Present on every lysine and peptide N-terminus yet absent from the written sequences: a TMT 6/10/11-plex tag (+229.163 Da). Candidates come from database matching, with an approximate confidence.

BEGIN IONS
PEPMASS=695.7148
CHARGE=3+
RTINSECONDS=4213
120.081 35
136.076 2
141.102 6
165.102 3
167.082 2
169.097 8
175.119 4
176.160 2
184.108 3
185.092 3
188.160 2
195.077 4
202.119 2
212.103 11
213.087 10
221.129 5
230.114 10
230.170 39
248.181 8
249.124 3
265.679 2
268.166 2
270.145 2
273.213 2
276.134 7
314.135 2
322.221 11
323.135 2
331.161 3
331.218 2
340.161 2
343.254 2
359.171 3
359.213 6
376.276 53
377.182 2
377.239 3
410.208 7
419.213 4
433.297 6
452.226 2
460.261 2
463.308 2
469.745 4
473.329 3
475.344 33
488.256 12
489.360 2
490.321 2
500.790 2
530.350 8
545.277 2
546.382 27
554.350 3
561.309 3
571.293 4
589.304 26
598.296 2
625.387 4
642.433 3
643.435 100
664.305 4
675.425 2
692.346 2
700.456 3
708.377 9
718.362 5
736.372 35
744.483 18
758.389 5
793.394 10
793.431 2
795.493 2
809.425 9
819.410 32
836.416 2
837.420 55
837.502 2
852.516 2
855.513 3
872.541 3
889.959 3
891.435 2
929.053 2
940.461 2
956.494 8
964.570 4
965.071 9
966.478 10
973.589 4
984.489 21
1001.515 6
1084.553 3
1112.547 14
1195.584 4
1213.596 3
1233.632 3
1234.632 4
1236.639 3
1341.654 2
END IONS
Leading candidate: EETFTFQTQTPAVK (near certain)
PTMs: only the fixed ones
Chemical formula: C89[13C]8H151N19[15N]2O29
Precursor error: +1.4 ppm
Intensity explained: 78%
Backbone bonds with an ion: 13 of 13
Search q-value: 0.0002
Neutral mass: 2084.123 Da
Order not shown by the fragments: none
Fragment assignments:
120.081 → imm F
141.102 → internal-PA-CO
169.097 → internal-PA
202.119 → internal-QT-CO
212.103 → internal-QT-H2O
221.129 → internal-TF-CO
230.114 → internal-QT
230.170 → intact tag
249.124 → internal-TF
268.166 → internal-PAV
270.145 → internal-TPA
276.134 → internal-FQ
322.221 → y4++
331.161 → internal-TQT
331.218 → a1
359.171 → internal-TFQ-H2O
359.213 → b1
376.276 → y1
377.182 → internal-TFQ
460.261 → a2
475.344 → y2
488.256 → b2
546.382 → y3
561.309 → a3
571.293 → b3-H2O
589.304 → b3
643.435 → y4
708.377 → a4
718.362 → b4-H2O
736.372 → b4
744.483 → y5
809.425 → a5
819.410 → b5-H2O
837.420 → b5
855.513 → y6-NH3
872.541 → y6
956.494 → a6
966.478 → b6-H2O
973.589 → y7
984.489 → b6
1084.553 → a7
1112.547 → b7
1195.584 → b8-H2O
1213.596 → b8
1341.654 → b9

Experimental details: The sample was taken from Drosophila melanogaster. The sample: run type: fraction series; strain: w1118; material: thorax (skeletal muscle), male; mixed conditions: age 1 week and 8 weeks; fraction: 15. Proteins were cut into peptides with trypsin. The fragmentation method was HCD, and the measurements were made on Orbitrap Fusion.